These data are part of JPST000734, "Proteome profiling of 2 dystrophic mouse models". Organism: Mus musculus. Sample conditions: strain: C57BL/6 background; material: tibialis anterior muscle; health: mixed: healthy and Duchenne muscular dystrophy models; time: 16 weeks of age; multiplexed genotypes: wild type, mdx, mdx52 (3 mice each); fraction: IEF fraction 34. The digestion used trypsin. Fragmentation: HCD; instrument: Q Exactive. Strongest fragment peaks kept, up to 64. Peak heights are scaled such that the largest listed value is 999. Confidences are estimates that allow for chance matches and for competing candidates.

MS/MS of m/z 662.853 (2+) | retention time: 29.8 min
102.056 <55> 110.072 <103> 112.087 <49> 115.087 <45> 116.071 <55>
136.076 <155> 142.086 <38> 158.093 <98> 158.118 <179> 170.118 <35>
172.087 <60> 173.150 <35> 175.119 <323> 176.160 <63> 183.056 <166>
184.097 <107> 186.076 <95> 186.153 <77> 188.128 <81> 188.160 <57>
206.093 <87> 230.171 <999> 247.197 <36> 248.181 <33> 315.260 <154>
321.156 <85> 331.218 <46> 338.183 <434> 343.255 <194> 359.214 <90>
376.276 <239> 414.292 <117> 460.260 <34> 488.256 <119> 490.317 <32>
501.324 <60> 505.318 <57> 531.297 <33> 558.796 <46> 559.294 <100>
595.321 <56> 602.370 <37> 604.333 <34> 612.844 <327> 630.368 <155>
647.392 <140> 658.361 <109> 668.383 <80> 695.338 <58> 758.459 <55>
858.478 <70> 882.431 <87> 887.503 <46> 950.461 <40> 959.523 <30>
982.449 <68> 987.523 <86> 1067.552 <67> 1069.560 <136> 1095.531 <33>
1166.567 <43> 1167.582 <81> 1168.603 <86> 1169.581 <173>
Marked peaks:
175.119 → y1
338.183 → y2
695.338 → y4
982.449 → y7
343.255 → b1
414.292 → b2
501.324 → b3
630.368 → b4
858.478 → b5
987.523 → b6
158.093 → y1-NH3
321.156 → y2-NH3
315.260 → a1
602.370 → a4
959.523 → a6
102.056 → imm. E
112.087 → imm. R-NH3
136.076 → imm. Y
230.171 → cleaved tag
Assignment: (+229.16)-IASEK(+100.02)EYR [highly likely, 90%]
Modified residues: a TMT 6/10/11-plex tag on the N-terminus and succinylation on K5; Intensity explained: 46%; Bond coverage: 7 of 7; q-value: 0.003; Protein match: Nebulin (Neb, A0A571BF58); Precursor neutral mass: 1323.691 Da